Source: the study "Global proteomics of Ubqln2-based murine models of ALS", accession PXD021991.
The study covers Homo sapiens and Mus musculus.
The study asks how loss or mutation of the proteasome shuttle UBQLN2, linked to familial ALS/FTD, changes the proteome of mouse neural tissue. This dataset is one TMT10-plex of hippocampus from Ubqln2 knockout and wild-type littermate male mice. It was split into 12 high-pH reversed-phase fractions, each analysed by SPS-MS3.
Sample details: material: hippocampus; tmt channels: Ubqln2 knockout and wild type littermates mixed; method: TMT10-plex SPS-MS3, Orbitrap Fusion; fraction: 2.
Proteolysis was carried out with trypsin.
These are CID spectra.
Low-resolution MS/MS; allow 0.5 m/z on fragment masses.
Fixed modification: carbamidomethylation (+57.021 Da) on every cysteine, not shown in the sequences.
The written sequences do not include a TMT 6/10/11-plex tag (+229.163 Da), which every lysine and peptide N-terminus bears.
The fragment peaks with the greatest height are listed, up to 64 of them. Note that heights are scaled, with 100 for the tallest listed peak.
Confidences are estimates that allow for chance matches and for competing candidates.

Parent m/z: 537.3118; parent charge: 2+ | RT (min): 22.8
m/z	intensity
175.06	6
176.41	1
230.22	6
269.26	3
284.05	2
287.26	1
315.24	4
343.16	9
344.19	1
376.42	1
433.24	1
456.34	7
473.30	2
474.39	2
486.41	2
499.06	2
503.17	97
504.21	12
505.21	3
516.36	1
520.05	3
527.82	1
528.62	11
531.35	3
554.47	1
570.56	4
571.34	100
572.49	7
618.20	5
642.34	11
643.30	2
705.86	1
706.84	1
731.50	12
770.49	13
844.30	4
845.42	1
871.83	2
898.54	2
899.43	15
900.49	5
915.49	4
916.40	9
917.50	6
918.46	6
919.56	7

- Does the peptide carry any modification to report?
  Nope.

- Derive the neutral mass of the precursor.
  1072.609 Da, the result of (m/z minus 1.00728) times 2.

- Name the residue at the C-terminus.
  It is arginine (R).

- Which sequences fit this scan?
  LLDAQER
P(correct): 99%
Other candidates: none

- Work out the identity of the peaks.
  571.34 -> b3; 503.17 -> y4; 899.43 -> b6; 770.49 -> b5; 504.21 -> y4 13C; 731.50 -> y6; 642.34 -> b4; 343.16 -> b1; 456.34 -> b2; 572.49 -> b3 13C; 175.06 -> y1; 900.49 -> b6 13C; 618.20 -> y5; 315.24 -> a1; 643.30 -> b4 13C

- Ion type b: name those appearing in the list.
  b1, b2, b3, b4, b5 and b6.

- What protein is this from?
  Ras/Rap GTPase-activating protein SynGAP (SYNGAP1, Q96PV0, Homo sapiens), residues 1291 to 1297; it is shared, with other genes numbering 1.

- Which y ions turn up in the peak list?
  y1, y4, y5 and y6.